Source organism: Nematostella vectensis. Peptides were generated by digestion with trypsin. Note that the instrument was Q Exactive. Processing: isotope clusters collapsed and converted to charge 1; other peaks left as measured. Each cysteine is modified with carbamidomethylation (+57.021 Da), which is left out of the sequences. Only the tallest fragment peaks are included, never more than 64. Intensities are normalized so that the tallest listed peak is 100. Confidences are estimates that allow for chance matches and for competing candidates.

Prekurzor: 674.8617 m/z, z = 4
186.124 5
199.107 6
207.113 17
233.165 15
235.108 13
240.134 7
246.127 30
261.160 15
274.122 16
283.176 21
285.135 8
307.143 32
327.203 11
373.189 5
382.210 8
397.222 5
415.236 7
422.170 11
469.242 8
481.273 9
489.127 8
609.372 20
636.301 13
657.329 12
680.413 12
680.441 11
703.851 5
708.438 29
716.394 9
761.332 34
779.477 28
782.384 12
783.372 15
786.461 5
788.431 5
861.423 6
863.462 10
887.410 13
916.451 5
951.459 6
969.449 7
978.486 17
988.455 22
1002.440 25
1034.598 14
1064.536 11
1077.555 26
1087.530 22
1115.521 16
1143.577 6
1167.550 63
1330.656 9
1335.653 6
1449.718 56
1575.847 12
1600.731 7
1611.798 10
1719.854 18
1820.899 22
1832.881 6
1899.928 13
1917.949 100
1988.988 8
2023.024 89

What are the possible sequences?
VKVAGPGVAPTGVNPGKPTWFTIDCK (secure)

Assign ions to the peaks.
y2 307.143; y3 422.170; y5 636.301; y6 783.372; y7 969.449; y9 1167.550; y12 1449.718; y13^2 782.384; y15 1719.854; y16 1820.899; y17 1917.949; y18 1988.988; b7 609.372; b8 708.438; b9 779.477; b12 1034.598; y17-H2O 1899.928; y20-NH3^2 1064.536; a8 680.441; int(GK) 186.124; int(PT) 199.107; int(PGK) 283.176; int(KPT) 327.203; int(NPGK) 397.222; int(PTGVN) 469.242; int(PGKPT) 481.273

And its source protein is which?
Calponin-homology (CH) domain-containing protein (NEMVEDRAFT_v1g239614, A7RNL3), residues 1386 to 1411.

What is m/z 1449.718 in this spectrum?
Peak m/z 1449.718 -> y12: the last 12 residues (PGKPTWFTIDCK), charge 1+.

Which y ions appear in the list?
y2, y3, y5, y6, y7, y9, y12, y13, y15, y16, y17 and y18.